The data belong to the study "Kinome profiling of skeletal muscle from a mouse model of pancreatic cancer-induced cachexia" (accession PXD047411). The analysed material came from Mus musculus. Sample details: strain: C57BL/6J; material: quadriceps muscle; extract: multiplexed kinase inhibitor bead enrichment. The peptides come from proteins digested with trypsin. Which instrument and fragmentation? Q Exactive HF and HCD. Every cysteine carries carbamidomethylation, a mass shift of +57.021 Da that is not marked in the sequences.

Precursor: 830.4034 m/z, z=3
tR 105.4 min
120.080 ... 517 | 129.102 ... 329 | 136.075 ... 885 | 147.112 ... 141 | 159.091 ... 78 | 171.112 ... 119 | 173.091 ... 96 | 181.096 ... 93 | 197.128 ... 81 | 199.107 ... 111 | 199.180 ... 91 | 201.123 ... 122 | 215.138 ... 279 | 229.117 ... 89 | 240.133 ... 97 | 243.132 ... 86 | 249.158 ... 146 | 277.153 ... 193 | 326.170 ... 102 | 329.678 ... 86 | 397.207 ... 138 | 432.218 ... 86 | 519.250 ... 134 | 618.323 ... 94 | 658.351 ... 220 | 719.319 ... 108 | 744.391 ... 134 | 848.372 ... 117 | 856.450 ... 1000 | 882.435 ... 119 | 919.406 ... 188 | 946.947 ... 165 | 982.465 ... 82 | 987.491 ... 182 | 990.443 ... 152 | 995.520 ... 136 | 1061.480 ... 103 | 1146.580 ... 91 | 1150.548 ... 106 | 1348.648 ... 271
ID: SSMKTLAYLFSGAAAAAEAESGGGGGK [highly likely]
Modifications: none
Elemental formula: C106H169N29O38S
Error: -0.8 ppm
Bond coverage: 9 of 26
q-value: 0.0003
Residues whose order the peaks leave open: S1-Y8, F10-A14, E18-E20
Ions assigned: y1 147.112 | y6 432.218 | y7 519.250 | y10 848.372 | y11 919.406 | y12 990.443 | y13 1061.480 | b8 882.435 | b9 995.520 | y1-H2O 129.102 | imm(F) 120.080 | imm(Y) 136.075